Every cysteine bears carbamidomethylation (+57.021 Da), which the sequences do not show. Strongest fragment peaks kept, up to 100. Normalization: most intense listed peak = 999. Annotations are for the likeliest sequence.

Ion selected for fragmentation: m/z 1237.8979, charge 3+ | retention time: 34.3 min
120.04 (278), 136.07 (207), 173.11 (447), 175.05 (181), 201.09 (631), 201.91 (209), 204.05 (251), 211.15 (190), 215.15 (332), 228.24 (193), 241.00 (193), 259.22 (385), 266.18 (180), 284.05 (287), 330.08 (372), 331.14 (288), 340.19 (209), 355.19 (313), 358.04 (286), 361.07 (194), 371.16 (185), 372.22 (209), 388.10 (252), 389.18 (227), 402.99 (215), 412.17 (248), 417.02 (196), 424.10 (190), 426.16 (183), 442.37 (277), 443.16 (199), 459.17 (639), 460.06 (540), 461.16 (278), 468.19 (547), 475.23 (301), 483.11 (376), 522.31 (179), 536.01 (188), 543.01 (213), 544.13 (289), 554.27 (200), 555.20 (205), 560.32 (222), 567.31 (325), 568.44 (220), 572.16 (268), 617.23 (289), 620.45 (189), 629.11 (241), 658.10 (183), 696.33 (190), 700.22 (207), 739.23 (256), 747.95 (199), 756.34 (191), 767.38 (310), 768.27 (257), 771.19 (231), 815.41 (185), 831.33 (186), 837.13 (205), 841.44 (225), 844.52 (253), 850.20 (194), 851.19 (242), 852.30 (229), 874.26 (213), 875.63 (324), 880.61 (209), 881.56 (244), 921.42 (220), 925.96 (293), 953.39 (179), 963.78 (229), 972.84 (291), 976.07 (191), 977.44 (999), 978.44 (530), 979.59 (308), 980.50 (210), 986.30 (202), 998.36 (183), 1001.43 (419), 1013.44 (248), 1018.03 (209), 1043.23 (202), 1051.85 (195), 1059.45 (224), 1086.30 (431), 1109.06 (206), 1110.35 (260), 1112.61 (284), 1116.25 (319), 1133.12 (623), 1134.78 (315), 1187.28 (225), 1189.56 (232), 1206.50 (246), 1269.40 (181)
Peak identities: [(284.05, "y2"), (355.19, "y3"), (468.19, "y4"), (567.31, "y5"), (767.38, "y7"), (880.61, "y8"), (977.44, "y9"), (1206.50, "y21²⁺"), (201.09, "b2"), (330.08, "b3"), (459.17, "b4"), (572.16, "b5"), (700.22, "b7"), (739.23, "b8-H2O"), (173.11, "a2"), (120.04, "imm. F"), (136.07, "imm. Y")]
Suggested sequence: AEEEIGAGDQGIMFGYATDETEECMPLTVVLAHK
Estimated probability: 90%
Molecular formula: C159H247N39O57S3
Precursor error: -1.9 ppm
Bonds covered: 13 of 33
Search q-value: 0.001
Order taken from the database: A1-E2, G6-A7, G8-M13, F14-M25, T28-V29, H33-K34

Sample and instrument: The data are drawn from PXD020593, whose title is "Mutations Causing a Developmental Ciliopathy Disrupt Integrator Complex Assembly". Species listed for the study: Drosophila melanogaster and Homo sapiens. Digestion enzyme: trypsin. These spectra were measured on Orbitrap Fusion. Low-resolution MS/MS; allow 0.5 m/z on fragment masses.